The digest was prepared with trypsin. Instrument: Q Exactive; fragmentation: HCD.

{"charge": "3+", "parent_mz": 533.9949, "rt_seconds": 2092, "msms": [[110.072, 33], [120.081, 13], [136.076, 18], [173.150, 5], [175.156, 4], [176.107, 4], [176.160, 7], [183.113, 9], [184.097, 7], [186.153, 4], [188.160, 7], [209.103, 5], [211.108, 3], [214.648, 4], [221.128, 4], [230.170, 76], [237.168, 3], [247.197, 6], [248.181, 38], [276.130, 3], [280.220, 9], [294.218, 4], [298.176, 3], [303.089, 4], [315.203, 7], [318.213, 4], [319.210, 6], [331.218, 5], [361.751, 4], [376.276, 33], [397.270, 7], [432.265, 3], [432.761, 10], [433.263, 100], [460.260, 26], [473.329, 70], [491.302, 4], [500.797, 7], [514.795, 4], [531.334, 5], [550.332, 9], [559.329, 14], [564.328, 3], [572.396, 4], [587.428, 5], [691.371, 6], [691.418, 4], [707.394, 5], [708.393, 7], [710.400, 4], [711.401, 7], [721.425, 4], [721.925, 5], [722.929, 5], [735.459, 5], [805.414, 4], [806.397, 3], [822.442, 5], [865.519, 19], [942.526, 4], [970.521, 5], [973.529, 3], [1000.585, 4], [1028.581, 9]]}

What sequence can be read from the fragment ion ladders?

Since the precursor at m/z 533.9949 has charge 3+, its neutral mass is 1598.963 Da.

y ladder from the C-terminus, baseline water + proton = 19.018:
y1 376.276: +357.258 = K(+229.16)
y2 473.329: +97.053 = P
y3 572.396: +99.067 = V
y4 735.459: +163.063 = Y
End of the y ladder to MH+: 864.51 = an unresolved gap

Beginning at a proton (1.007), read the b ions from the N-terminus:
b1 587.428: +586.421 = K(+229.16) with the terminal +229.16
b3 865.519: +278.091 = a gap (could be D + Y, or F + M, or M + M(+15.99), in either order)
b4 1028.581: +163.062 = Y
Interval from the last b ion to the full peptide (MH+ less H2O): 553.38 = an unresolved gap

That gives (+229.16)-K(+229.16){278.091}YVPK(+229.16); these steps do not settle the rest.

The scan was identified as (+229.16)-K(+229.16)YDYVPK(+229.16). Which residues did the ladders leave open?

The gap of 278.091 is YD, calculated 278.090.
Total: 1598.964 Da calculated, 1598.963 Da from the precursor.

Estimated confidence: fairly high, 95%
Peaks accounted for: Y immonium at 136.076, cleaved tag at 230.170, y2²⁺ at 237.168, b1²⁺ at 294.218, y1 at 376.276, b3²⁺ at 433.263, y2 at 473.329, b4²⁺ at 514.795, b5²⁺ at 564.328, y3 at 572.396, b1 at 587.428, y4 at 735.459, b3 at 865.519, a4 at 1000.585, b4 at 1028.581